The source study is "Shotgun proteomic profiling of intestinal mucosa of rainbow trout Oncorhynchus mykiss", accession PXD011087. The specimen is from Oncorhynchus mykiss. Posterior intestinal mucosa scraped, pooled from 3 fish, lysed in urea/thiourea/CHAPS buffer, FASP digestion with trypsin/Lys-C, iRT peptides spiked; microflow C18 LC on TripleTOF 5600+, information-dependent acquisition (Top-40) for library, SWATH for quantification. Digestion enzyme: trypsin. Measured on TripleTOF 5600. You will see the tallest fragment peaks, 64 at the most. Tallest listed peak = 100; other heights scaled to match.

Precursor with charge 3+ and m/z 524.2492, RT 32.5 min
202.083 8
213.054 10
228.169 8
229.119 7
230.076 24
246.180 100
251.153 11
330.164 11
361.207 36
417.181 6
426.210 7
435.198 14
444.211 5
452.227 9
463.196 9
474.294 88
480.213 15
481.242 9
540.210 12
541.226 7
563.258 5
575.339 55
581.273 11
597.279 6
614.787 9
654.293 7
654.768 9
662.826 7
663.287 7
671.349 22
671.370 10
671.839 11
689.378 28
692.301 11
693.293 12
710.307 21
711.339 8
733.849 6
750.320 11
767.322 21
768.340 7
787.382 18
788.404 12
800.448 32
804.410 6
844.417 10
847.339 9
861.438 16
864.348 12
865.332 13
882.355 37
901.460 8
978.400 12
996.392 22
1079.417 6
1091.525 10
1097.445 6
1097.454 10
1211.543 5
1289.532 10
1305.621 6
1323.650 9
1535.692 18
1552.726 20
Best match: DNLHTEGDNTLDVK
Estimated probability: 0.99
Calculated monoisotopic mass: 1569.7271 Da; Bonds covered: 11 of 13; Taxon: Oncorhynchus mykiss; Measured neutral mass: 1569.726 Da; Stretches of unproven order: D1-N2, V13-K14
Ions assigned:
m/z 246.180: y2
m/z 361.207: y3
m/z 474.294: y4
m/z 575.339: y5
m/z 689.378: y6
m/z 804.410: y7
m/z 861.438: y8
m/z 1091.525: y10
m/z 614.787: y11 2+
m/z 671.349: y12 2+
m/z 230.076: b2
m/z 480.213: b4
m/z 581.273: b5
m/z 710.307: b6
m/z 767.322: b7
m/z 882.355: b8
m/z 996.392: b9
m/z 1097.454: b10
m/z 663.287: b12 2+
m/z 228.169: y2-H2O
m/z 671.370: y6-H2O
m/z 787.382: y7-NH3
m/z 844.417: y8-NH3
m/z 1211.543: y11-NH3
m/z 1323.650: y12-H2O
m/z 662.826: y12-NH3 2+
m/z 213.054: b2-NH3
m/z 463.196: b4-NH3
m/z 563.258: b5-H2O
m/z 692.301: b6-H2O
m/z 693.293: b6-NH3
m/z 750.320: b7-NH3
m/z 864.348: b8-H2O
m/z 865.332: b8-NH3
m/z 978.400: b9-H2O
m/z 1079.417: b10-H2O
m/z 654.768: b12-NH3 2+
m/z 202.083: a2
m/z 229.119: LD internal
m/z 330.164: TLD internal